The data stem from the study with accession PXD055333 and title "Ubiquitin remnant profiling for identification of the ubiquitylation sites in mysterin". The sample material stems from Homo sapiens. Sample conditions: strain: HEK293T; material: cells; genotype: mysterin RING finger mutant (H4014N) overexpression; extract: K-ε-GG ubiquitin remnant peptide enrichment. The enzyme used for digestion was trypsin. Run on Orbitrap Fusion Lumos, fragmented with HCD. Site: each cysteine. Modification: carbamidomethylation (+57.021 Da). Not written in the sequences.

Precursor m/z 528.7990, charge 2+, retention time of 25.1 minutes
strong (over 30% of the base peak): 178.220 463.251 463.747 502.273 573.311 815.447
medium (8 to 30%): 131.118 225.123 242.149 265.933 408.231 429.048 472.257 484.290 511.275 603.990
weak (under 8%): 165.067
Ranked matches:
* IQK(gg)AGGNVR	99%
Mods: a diglycine remnant of ubiquitin on K3 | Chemical formula: C43H77N17O14 | Error: -0.1 ppm | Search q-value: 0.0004 | Protein: Integrin-linked kinase-associated serine/threonine phosphatase 2C (ILKAP, Q9H0C8) | Position in protein: 271-279 | Stretches of unproven order: G5-R9
Marked peaks:
225.123  b2-NH3
242.149  b2
408.231  y7^2
463.747  y8-NH3^2
472.257  y8^2
484.290  b3
502.273  y5
573.311  y6
815.447  y7